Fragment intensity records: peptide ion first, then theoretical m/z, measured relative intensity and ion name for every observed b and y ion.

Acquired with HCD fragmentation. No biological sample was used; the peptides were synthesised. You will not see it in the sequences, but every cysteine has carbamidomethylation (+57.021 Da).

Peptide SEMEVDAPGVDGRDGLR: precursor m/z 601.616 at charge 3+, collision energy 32
-----
175.119 6% = y1
217.082 46% = b2
337.191 16% = y6++
345.224 18% = y3
348.122 9% = b3
460.251 2% = y4
472.749 3% = y9++
477.165 8% = b4
521.275 37% = y10++
556.794 100% = y11++
614.307 67% = y12++
663.842 66% = y13++
673.374 6% = y6
728.363 50% = y14++
793.883 46% = y15++
-----

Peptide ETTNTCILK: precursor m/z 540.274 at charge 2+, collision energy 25
-----
147.113 83% = y1
231.098 29% = b2
260.197 58% = y2
373.281 15% = y3
374.705 3% = y6++
425.229 43% = y7++
475.752 12% = y8++
533.312 57% = y4
634.359 79% = y5
748.402 68% = y6
820.351 2% = b7
849.450 100% = y7
950.498 3% = y8
-----

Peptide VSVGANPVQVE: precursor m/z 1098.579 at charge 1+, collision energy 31
-----
148.060 10% = y1
187.108 5% = b2
247.129 4% = y2
343.198 2% = b4
375.187 25% = y3
414.235 7% = b5
474.256 4% = y4
528.278 34% = b6
571.309 100% = y5
625.330 18% = b7
685.352 8% = y6
724.399 17% = b8
852.457 22% = b9
912.479 4% = y9
951.526 12% = b10
-----

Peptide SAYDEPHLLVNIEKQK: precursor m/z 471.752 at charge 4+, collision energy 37
-----
147.113 32% = y1
159.076 100% = b2
275.171 47% = y2
322.140 5% = b3
323.200 11% = y5++
403.266 63% = y3
486.298 5% = y8++
532.309 79% = y4
611.369 37% = y10++
645.393 37% = y5
659.896 53% = y11++
724.417 5% = y12++
759.436 63% = y6
781.930 26% = y13++
805.415 5% = b14++
858.504 42% = y7
869.444 11% = b15++
971.588 47% = y8
1084.672 37% = y9
1221.731 5% = y10
-----

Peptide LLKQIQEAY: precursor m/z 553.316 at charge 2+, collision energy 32
-----
182.081 100% = y1
227.175 17% = b2
253.118 35% = y2
298.710 2% = b5++
355.270 4% = b3
362.739 8% = b6++
382.161 2% = y3
427.261 12% = b7++
462.779 2% = b8++
483.329 26% = b4
510.219 4% = y4
596.413 16% = b5
724.472 11% = b6
853.514 12% = b7
879.457 24% = y7
924.551 7% = b8
992.541 4% = y8
-----

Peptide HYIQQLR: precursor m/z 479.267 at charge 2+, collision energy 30
-----
175.119 12% = y1
288.203 2% = y2
301.130 48% = b2
414.214 6% = b3
416.262 5% = y3
542.272 3% = b4
544.320 24% = y4
657.404 100% = y5
670.331 3% = b5
820.468 99% = y6
-----

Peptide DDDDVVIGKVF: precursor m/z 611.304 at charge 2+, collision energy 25
-----
166.086 71% = y1
231.061 28% = b2
265.155 22% = y2
346.088 23% = b3
393.250 8% = y3
450.271 88% = y4
461.115 85% = b4
479.230 5% = b9++
528.764 5% = b10++
560.183 78% = b5
563.355 73% = y5
659.252 55% = b6
662.424 100% = y6
761.492 16% = y7
772.336 24% = b7
829.357 8% = b8
876.519 9% = y8
957.452 11% = b9
991.546 9% = y9
1056.521 43% = b10
-----